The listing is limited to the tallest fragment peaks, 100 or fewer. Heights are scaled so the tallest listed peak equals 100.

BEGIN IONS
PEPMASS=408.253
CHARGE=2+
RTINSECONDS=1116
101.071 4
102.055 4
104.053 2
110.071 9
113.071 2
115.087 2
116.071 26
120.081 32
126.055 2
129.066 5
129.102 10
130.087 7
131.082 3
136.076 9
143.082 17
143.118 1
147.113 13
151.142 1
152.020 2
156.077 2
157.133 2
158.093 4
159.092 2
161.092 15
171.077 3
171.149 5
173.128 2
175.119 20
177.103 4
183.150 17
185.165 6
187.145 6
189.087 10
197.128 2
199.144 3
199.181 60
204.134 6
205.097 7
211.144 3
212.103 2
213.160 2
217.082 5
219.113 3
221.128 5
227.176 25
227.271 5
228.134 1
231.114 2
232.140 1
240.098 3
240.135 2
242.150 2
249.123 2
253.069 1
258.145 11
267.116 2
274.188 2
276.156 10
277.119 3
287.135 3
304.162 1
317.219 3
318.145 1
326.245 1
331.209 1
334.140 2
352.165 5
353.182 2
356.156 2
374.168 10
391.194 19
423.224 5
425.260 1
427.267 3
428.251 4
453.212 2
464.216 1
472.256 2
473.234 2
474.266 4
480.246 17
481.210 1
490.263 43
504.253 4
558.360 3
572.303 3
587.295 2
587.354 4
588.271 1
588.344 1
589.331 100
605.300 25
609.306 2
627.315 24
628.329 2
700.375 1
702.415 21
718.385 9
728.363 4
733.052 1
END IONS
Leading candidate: LLVVSER
Confidence: high, 99%
Modified residues: none
Elemental formula: C36H66N10O11
Bonds covered: 6 of 6
Measured neutral mass: 814.491 Da
Annotation:
m/z 102.055: imm. E
m/z 158.093: y_1-NH3
m/z 171.149: int. VV-CO
m/z 175.119: y_1
m/z 185.165: int. LV-CO
m/z 189.087: int. SE-CO
m/z 199.144: int. VV
m/z 199.181: a_2
m/z 213.160: int. LV
m/z 217.082: int. SE
m/z 227.176: b_2
m/z 287.135: y_2-NH3
m/z 304.162: y_2
m/z 326.245: b_3
m/z 374.168: y_3-NH3
m/z 391.194: y_3
m/z 472.256: y_4-H2O
m/z 473.234: y_4-NH3
m/z 490.263: y_4
m/z 572.303: y_5-NH3
m/z 589.331: y_5
m/z 702.415: y_6

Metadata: Digestion was done with trypsin. Fragmentation technique: HCD.